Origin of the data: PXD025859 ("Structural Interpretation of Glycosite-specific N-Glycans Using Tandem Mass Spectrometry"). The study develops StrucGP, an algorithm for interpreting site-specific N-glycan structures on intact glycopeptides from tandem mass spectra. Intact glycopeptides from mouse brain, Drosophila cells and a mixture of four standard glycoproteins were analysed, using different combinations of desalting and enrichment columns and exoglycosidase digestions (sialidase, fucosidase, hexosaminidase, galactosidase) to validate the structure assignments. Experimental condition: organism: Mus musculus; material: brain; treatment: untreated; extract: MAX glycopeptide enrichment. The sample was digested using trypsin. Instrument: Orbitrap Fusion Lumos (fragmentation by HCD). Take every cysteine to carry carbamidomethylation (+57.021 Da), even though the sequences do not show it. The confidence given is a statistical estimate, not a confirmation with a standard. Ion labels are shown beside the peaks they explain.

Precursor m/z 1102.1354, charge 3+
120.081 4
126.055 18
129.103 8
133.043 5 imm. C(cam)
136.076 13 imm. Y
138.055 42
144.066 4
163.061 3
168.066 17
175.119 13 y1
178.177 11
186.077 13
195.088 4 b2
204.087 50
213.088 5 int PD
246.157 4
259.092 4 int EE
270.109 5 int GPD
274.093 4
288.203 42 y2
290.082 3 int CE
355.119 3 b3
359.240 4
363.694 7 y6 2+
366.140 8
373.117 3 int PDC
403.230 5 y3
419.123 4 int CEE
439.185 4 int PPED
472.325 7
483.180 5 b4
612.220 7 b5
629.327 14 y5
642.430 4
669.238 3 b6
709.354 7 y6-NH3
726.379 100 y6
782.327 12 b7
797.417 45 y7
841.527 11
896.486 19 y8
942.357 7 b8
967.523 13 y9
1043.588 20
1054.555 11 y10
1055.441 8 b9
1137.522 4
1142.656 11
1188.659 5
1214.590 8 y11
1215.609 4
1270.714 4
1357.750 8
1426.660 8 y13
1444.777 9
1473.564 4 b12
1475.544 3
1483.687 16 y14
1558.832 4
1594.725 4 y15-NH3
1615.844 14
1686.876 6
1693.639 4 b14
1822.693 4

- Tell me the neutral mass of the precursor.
  Subtract 1.00728 from the m/z and multiply the result by 3: 3303.384 Da.

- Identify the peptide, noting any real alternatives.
  GHCQEGLCICEEGYQGPDCSAVAPPEDLR
Assignment confidence: 99%

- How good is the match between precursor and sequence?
  Calc. m/z 1102.1303, error +4.7 ppm.

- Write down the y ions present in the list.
  y1, y2, y3, y5, y6, y7, y8, y9, y10, y11, y13 and y14.